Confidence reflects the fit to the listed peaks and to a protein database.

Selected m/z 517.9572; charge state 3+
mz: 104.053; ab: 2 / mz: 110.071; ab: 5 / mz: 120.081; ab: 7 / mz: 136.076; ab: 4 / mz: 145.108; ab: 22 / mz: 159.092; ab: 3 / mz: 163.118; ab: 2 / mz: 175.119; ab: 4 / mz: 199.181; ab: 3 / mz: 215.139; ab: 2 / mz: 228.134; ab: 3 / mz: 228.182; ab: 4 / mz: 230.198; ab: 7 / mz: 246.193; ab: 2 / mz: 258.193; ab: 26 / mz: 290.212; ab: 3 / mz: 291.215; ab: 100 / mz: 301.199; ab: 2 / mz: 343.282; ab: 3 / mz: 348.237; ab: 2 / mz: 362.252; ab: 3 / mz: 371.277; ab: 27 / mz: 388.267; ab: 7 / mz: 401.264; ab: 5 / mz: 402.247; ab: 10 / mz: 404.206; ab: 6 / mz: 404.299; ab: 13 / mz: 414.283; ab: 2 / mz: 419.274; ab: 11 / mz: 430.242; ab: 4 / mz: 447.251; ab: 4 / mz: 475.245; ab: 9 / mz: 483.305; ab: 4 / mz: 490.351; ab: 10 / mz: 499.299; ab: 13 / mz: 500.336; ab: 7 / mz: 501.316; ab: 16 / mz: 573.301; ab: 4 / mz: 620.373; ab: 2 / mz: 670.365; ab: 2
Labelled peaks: 291.215 -> y1 +K[+144.1021] | 404.299 -> y2 +L | 620.373 -> y4 +DT | 670.365 -> b5-H2O | 104.053 -> imm(M) | 145.108 -> cleaved tag
Sequence: [+144.1021]-NVTQTLMDTLK[+144.1021]
Probability correct: 0.90
Close rivals: -
Formula: C61[13C]6H118N16[15N]2O21S
Calculated mass: 1550.8582 Da
Error: -5.4 ppm
Bond coverage: 3 of 10
Protein's organism: Mus musculus
Neutral mass: 1550.850 Da
Residues whose order the peaks leave open: N1-M7, D8-T9

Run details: The sample originates from Mus musculus. Sample conditions: material: sperm; itraq mix: Cmtm4 knockout and wild type. The protease used was trypsin. Data acquired on Q Exactive.